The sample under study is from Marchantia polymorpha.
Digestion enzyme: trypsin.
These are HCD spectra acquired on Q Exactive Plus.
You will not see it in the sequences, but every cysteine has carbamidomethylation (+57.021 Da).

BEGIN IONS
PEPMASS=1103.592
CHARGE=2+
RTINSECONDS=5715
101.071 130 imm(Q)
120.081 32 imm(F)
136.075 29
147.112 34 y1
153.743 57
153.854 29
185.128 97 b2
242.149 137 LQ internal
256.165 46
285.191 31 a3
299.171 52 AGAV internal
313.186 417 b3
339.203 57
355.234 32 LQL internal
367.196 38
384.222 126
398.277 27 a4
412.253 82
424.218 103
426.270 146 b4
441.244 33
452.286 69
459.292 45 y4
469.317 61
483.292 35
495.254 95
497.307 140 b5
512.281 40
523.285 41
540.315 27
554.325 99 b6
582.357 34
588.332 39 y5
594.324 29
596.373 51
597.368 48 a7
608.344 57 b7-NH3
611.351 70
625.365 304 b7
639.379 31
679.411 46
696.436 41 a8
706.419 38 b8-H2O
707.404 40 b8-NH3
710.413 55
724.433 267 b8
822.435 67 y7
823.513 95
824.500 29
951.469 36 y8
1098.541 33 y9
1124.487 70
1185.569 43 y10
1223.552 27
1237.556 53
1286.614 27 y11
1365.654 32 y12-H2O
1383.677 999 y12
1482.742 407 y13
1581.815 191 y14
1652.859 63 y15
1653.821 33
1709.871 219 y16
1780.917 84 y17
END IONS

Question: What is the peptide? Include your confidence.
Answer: ALQLAGAVVPTSFESFEQAIK (99%)

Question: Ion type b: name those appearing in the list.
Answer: b2, b3, b4, b5, b6, b7 and b8.

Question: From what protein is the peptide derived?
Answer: ATP citrate synthase (AXG93_1217s1090, A0A176VT24), residues 291 to 311 (other genes whose proteins hold it: 1).